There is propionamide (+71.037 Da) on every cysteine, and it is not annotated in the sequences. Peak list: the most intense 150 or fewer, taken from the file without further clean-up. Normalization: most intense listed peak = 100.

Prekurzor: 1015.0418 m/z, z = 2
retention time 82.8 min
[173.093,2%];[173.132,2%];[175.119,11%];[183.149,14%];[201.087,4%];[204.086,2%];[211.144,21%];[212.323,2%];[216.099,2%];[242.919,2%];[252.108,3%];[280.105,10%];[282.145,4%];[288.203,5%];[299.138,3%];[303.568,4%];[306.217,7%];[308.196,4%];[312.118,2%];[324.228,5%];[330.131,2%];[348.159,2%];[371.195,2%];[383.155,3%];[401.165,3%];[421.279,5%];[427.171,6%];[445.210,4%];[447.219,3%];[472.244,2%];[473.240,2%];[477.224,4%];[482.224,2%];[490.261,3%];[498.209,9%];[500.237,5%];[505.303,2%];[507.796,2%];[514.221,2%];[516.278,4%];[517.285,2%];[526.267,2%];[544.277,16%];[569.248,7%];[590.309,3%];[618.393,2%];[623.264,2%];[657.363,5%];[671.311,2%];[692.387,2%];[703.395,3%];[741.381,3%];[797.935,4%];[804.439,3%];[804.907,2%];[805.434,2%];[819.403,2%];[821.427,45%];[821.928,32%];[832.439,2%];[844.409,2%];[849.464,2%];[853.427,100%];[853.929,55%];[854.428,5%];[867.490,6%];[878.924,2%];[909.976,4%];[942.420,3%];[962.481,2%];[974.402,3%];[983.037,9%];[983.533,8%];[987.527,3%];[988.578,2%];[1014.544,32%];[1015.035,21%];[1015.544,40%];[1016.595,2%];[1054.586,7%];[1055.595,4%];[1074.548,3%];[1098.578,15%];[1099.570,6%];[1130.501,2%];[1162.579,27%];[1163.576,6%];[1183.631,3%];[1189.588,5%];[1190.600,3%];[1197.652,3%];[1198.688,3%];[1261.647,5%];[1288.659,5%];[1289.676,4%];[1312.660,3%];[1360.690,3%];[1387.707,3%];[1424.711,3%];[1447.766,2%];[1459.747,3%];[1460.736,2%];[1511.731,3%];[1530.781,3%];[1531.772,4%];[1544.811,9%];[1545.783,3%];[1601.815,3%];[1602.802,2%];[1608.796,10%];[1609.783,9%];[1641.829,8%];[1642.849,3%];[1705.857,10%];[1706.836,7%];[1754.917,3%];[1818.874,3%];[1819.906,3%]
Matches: {"LPLPPSYVPVM(+15.99)LSELSDR": "almost certain"}
Mass error: +4.4 ppm | Share of listed intensity explained: 62% | Cleavages seen: 9 of 17 | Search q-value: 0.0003 | From protein: UDP-glucuronosyltransferase (LOC100138908, A0A3Q1LYU5) | Location: 190-207 | Protein's organism: Bos taurus | Measured neutral mass: 2028.069 Da
Peak identities: 175.119 y1, 183.149 a2, 211.144 b2, 282.145 int(PPS), 306.217 b3-18, 308.196 int(PLP), 324.228 b3, 348.159 int(M(+15.99)LS), 421.279 b4, 445.210 int(PPSY), 472.244 y4-18, 473.240 y4-17, 490.261 y4, 544.277 int(PPSYV), 804.907 y14^2, 821.427 y15-64^2, 821.928 y15-64^2 iso1, 853.427 y15^2, 853.929 y15^2 iso1, 854.428 y15^2 iso2, 867.490 b8, 909.976 y16^2, 983.037 parent-64^2, 983.533 parent-64^2 iso1, 1015.035 parent^2, 1015.544 parent^2 iso1, 1098.578 y10-64, 1162.579 y10, 1163.576 y10 iso1, 1197.652 y11-64, 1261.647 y11, 1424.711 y12, 1511.731 y13, 1608.796 y14, 1705.857 y15

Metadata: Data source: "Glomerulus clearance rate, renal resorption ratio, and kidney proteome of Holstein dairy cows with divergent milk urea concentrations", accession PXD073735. Biological source: Bos taurus. Recorded for this sample: strain: German Holstein; material: kidney cortex and medulla; medium: total mixed ration, 15% crude protein. Protease: trypsin. Recorded on Q Exactive HF.